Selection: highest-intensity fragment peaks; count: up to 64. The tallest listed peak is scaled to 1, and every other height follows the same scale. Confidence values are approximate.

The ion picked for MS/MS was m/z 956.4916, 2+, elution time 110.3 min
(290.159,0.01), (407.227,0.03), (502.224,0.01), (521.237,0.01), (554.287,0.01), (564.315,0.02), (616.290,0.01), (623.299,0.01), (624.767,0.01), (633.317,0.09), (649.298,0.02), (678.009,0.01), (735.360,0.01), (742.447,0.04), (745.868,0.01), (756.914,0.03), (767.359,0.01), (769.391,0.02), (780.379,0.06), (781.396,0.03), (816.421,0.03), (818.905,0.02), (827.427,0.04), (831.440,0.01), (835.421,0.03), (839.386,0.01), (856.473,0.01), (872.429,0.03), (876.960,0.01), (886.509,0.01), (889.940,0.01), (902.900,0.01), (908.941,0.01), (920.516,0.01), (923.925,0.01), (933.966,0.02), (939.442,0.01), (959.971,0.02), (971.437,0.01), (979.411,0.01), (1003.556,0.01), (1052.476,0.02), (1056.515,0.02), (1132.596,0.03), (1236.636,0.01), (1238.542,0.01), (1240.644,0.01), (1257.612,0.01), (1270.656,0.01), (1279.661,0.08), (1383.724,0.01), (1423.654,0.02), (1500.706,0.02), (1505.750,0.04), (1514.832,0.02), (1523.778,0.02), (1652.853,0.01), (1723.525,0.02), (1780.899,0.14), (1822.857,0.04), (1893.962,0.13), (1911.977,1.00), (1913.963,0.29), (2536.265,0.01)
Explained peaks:
407.23 y3 +FQL
633.32 y5 +PE
780.38 y6 +F
1056.52 y8 +FE
742.45 b7
856.47 b8 +N
1003.56 b9 +F
1132.60 b10 +E
1279.66 b11 +F
1505.75 b13 +PE
1652.85 b14 +F
1780.90 b15 +Q
616.29 y5-NH3
1911.98 p
502.22 int(PEFQ)
521.24 int(FEFP)
Best candidate: KLTGKDVNFEFPEFQL (almost certain, 99%)
PTMs: none
Calculated mass: 1910.9778 Da
Share of listed intensity explained: 58%
Backbone bonds with an ion: 8 of 15
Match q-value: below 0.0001
Observed mass: 1910.969 Da
Order not shown by the fragments: K1-V7, P12-E13

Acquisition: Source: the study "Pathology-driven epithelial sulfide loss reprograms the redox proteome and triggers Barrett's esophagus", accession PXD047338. This sample is of Homo sapiens origin. Experimental condition: material: esophageal biopsy. Enzymatic digestion was performed using trypsin. Run on timsTOF Pro 2.